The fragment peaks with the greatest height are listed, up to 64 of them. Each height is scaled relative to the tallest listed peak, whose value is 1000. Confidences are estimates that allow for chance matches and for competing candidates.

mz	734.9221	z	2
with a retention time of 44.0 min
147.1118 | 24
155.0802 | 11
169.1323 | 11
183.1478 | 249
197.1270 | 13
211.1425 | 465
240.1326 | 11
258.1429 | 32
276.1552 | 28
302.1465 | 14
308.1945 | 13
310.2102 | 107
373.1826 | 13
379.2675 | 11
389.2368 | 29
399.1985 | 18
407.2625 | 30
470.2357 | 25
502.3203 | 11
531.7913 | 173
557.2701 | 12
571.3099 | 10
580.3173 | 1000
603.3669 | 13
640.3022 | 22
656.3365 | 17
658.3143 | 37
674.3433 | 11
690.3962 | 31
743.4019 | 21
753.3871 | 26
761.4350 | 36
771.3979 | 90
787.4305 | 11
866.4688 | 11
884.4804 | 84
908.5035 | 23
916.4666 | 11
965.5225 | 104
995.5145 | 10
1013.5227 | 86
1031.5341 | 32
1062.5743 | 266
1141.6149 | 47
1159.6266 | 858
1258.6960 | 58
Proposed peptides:
1. PLVPPGFASTILEK - 99%
Bond coverage: 12 of 13; Order taken from the database: P1-L2
Fragment assignments:
147.1118 | 24 y1
155.0802 | 11 internal-PG
169.1323 | 11 internal-VP-CO
183.1478 | 249 a2
197.1270 | 13 internal-VP
211.1425 | 465 b2
240.1326 | 11 unassigned
258.1429 | 32 y2-H2O
276.1552 | 28 y2
302.1465 | 14 internal-PGF
308.1945 | 13 unassigned
310.2102 | 107 b3
373.1826 | 13 internal-PGFA
379.2675 | 11 a4
389.2368 | 29 y3
399.1985 | 18 internal-PPGF
407.2625 | 30 b4
470.2357 | 25 internal-PPGFA
502.3203 | 11 y4
531.7913 | 173 y10++
557.2701 | 12 internal-PPGFAS
571.3099 | 10 y11-H2O++
580.3173 | 1000 y11++
603.3669 | 13 y5
640.3022 | 22 unassigned
656.3365 | 17 unassigned
658.3143 | 37 unassigned
674.3433 | 11 unassigned
690.3962 | 31 y6
743.4019 | 21 unassigned
753.3871 | 26 unassigned
761.4350 | 36 y7
771.3979 | 90 unassigned
787.4305 | 11 unassigned
866.4688 | 11 b9
884.4804 | 84 unassigned
908.5035 | 23 y8
916.4666 | 11 unassigned
965.5225 | 104 y9
995.5145 | 10 unassigned
1013.5227 | 86 unassigned
1031.5341 | 32 unassigned
1062.5743 | 266 y10
1141.6149 | 47 y11-H2O
1159.6266 | 858 y11
1258.6960 | 58 y12

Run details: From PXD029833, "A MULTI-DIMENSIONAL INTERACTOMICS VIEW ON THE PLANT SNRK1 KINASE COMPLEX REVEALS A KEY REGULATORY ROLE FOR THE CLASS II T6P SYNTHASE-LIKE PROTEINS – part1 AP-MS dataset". Material from Arabidopsis thaliana was analysed. Proteolysis: trypsin.